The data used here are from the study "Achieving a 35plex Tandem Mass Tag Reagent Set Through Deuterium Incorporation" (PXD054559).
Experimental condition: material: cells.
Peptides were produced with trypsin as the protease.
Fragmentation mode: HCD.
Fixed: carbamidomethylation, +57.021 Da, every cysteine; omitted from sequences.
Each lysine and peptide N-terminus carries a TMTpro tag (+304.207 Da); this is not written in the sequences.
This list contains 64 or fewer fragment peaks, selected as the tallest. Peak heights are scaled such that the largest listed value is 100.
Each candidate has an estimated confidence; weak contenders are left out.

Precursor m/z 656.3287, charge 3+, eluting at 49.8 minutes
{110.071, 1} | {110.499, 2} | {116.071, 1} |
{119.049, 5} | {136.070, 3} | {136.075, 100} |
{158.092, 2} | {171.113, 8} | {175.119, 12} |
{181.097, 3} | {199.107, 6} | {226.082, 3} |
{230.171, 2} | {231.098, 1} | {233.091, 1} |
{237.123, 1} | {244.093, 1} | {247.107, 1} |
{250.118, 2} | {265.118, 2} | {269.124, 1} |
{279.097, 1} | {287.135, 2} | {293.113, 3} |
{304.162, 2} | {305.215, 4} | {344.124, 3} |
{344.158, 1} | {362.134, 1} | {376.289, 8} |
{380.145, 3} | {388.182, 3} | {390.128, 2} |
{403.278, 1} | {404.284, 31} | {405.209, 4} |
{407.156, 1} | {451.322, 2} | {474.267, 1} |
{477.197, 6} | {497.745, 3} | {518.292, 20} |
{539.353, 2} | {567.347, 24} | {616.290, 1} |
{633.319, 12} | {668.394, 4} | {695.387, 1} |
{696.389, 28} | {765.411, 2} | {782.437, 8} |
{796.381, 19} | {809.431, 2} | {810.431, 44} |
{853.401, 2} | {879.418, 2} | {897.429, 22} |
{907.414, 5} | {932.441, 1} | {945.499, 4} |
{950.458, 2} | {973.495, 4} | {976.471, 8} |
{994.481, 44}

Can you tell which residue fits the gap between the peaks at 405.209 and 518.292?
Difference 113.083, in line with leucine or isoleucine (L/I) (residue mass 113.084).

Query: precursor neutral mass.
1965.964 Da. Working: subtract the proton mass 1.00728 from the m/z, then multiply by 3.

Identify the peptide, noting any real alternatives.
VYENYPTYDLTER, probability 99%

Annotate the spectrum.
175.12 y1, 304.16 y2, 405.21 y3, 518.29 y4, 633.32 y5, 796.38 y6, 897.43 y7, 994.48 y8, 497.75 y8(2+), 404.28 b1, 567.35 b2, 696.39 b3, 810.43 b4, 973.50 b5, 158.09 y1-17, 287.14 y2-17, 388.18 y3-17, 616.29 y5-17, 879.42 y7-18, 976.47 y8-18, 376.29 a1, 539.35 a2, 668.39 a3, 782.44 a4, 945.50 a5, 171.11 int PT-28, 181.10 int PT-18, 199.11 int PT, 226.08 int EN-18, 231.10 int TE, 237.12 int TY-28, 244.09 int EN, 247.11 int TY-18, 265.12 int TY, 279.10 int YD, 293.11 int YE, 362.13 int TYD-18, 380.15 int TYD, 407.16 int YEN, 477.20 int PTYD, 136.08 imm(Y), 305.22 intact tag

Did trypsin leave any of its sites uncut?
None were missed.

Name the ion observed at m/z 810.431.
At m/z 810.431: b4, corresponding to the first 4 residues (VYEN), charge 1+.

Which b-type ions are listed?
b1, b2, b3, b4 and b5.

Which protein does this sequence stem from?
Protein DEK (DEK, P35659), residues 350 to 362.